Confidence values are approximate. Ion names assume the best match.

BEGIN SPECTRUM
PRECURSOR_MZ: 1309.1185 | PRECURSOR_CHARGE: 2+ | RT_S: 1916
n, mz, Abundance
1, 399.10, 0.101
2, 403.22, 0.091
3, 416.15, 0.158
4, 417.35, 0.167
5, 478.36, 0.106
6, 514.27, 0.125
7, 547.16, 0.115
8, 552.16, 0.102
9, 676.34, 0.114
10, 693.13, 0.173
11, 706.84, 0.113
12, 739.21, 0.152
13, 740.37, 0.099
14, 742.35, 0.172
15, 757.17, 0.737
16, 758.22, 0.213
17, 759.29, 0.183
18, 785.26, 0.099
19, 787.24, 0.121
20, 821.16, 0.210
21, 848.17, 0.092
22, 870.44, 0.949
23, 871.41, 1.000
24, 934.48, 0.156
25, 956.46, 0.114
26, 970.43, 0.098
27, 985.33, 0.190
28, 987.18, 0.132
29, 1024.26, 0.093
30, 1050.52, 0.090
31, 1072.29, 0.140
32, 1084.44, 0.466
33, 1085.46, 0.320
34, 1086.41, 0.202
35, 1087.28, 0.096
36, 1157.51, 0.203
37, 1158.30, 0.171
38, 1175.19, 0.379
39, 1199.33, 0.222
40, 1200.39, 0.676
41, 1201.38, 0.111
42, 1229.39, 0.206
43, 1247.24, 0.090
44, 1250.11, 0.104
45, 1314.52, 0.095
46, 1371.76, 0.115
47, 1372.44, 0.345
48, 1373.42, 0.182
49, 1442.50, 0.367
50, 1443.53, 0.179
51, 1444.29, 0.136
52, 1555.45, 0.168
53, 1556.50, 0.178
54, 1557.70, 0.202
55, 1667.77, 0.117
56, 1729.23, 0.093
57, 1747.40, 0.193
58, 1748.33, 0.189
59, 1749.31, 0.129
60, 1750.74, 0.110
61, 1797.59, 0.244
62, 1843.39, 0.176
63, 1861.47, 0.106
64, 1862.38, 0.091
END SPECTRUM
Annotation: y(3) +LRK = 416.15; y(6) +PED = 757.17; y(7) +L = 870.44; y(8) +D = 985.33; y(9) +V = 1084.44; y(10) +D = 1199.33; y(11) +D = 1314.52; y(13) +AG = 1442.50; y(14) +L = 1555.45; b(6) = 693.13; b(7) +Q = 821.16; b(10) +IQL = 1175.19; b(16) = 1747.40; y(3)-NH3 = 399.10; y(6)-H2O = 739.21; b(10)-H2O = 1157.51; b(11)-NH3 = 1229.39; y(6) iso1 = 758.22; y(9) iso1 = 1085.46; y(13) iso1 = 1443.53; y(14) iso1 = 1556.50; b(16) iso1 = 1748.33
Plausible peptides: {"SEMDETQIQLAGDDVDLPEDLRK": 0.99}
Calculated monoisotopic mass: 2616.2225 Da | Precursor mass error: -0.0 ppm | Matched intensity: 46% | Backbone bonds with an ion: 11 of 22 | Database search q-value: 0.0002 | Taxon: Mus musculus

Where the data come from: Organism(s): Mus musculus. Retinas lysed in 8 M urea/ammonium bicarbonate, reduced, alkylated, trypsin digested, C18 desalted; nanoLC (BioZen Peptide XB-C18) with positive ESI on LTQ Orbitrap Velos Pro, data-dependent CID MS/MS, label-free quantification. The proteins had been digested by trypsin. The experiment used LTQ Orbitrap Velos as its mass spectrometer. Fragment masses are of low resolution, good to about 0.5 m/z.